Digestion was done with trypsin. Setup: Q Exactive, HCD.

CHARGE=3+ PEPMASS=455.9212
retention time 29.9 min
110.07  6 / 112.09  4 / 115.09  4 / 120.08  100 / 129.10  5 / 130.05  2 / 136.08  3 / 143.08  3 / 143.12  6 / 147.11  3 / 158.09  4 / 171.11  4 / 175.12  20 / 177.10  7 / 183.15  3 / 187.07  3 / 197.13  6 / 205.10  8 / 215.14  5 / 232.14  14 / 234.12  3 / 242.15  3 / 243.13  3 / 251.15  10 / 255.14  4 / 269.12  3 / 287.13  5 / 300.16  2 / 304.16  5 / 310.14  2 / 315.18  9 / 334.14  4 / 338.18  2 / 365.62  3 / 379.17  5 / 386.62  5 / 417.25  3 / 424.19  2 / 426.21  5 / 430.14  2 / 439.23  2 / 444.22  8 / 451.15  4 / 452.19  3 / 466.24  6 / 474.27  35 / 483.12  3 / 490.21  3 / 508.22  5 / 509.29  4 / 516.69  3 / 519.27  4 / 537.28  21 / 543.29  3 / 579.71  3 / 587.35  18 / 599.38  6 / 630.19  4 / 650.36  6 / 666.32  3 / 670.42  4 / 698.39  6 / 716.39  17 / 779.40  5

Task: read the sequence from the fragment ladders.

Precursor m/z = 455.9212, charge = 3+, neutral mass = 1364.742 Da.

y ions, from the C-terminus, starting at water plus a proton (19.018):
y1 175.12: +156.10 = R
y2 304.16: +129.04 = E
y3 417.25: +113.09 = L/I
y4 474.27: +57.02 = G
y5 587.35: +113.08 = L/I
y6 716.39: +129.04 = E
How far from the last y ion to MH+? 649.36 = an unresolved gap

b ladder, starting at 1.007 for a proton, read from the N-terminus:
b2 251.15: +250.14 = maybe H + L/I; order not shown
b3 338.18: +87.03 = S
b4 466.24: +128.06 = Q
b5 537.28: +71.04 = A
b6 650.36: +113.08 = L/I
b7 779.40: +129.04 = E

From these steps alone: [250.14 Da]SQALELGLER. Read L as L or I.

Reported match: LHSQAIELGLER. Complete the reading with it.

The gap of 250.14 is LH, calculated 250.143.
Peptide mass: 1364.741 Da (calculated).

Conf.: 99%
Assignments: 175.12 y1 | 304.16 y2 | 417.25 y3 | 474.27 y4 | 587.35 y5 | 716.39 y6 | 251.15 b2 | 338.18 b3 | 466.24 b4 | 537.28 b5 | 650.36 b6 | 779.40 b7 | 158.09 y1-NH3 | 287.13 y2-NH3 | 698.39 y6-H2O | 519.27 b5-H2O | 509.29 a5 | 300.16 internal-ELG | 424.19 internal-HSQA | 110.07 immonium H | 112.09 immonium R-NH3